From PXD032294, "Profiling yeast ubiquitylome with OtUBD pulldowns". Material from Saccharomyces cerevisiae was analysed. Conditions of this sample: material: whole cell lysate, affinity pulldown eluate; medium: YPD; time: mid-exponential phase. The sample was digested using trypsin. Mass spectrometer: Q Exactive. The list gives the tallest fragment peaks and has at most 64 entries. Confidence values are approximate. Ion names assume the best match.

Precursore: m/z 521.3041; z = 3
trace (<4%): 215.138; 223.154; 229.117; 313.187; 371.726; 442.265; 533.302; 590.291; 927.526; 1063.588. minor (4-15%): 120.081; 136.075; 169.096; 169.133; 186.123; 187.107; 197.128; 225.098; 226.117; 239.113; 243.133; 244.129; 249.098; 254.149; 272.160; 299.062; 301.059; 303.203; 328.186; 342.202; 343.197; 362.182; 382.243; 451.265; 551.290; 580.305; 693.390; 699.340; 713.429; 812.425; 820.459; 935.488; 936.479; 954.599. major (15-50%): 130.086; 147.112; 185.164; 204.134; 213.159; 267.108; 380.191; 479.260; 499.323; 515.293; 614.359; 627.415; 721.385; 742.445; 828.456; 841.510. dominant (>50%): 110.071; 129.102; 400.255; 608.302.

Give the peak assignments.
[(400.255, "y4+"), (608.302, "b5+"), (129.102, "y1-H2O+"), (110.071, "imm(H)"), (204.134, "y2+"), (721.385, "b6+"), (742.445, "y7+"), (267.108, "b2+"), (185.164, "int(LV-CO)"), (479.260, "b4+"), (380.191, "b3+"), (499.323, "y5+"), (841.510, "y8+"), (213.159, "int(LV)"), (130.086, "y1-NH3+"), (147.112, "y1+"), (515.293, "prec-H2O+++"), (627.415, "y6+"), (186.123, "y2-H2O+"), (169.133, "int(VP-CO)"), (197.128, "int(VP)"), (328.186, "int(IVD)"), (820.459, "b7+"), (382.243, "y4-H2O+"), (239.113, "a2+"), (362.182, "b3-H2O+"), (935.488, "b8+"), (244.129, "int(DK)"), (342.202, "int(ELV)"), (693.390, "a6+"), (343.197, "int(VDK)"), (187.107, "y2-NH3+"), (451.265, "a4+"), (249.098, "b2-H2O+"), (954.599, "y9+"), (303.203, "y3+"), (243.133, "int(EL)"), (254.149, "int(PVG)"), (580.305, "a5+"), (1063.588, "b9+"), (442.265, "int(VDKV)"), (229.117, "int(VE)"), (371.726, "y7++"), (215.138, "int(EL-CO)"), (590.291, "b5-H2O+")]

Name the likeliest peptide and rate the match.
HELVEIVDKVPVGK
Assignment confidence: 0.99

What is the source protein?
Bud site selection protein 4 (BUD4, P47136), residues 1163 to 1176.

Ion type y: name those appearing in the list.
y1, y2, y3, y4, y5, y6, y7, y8 and y9.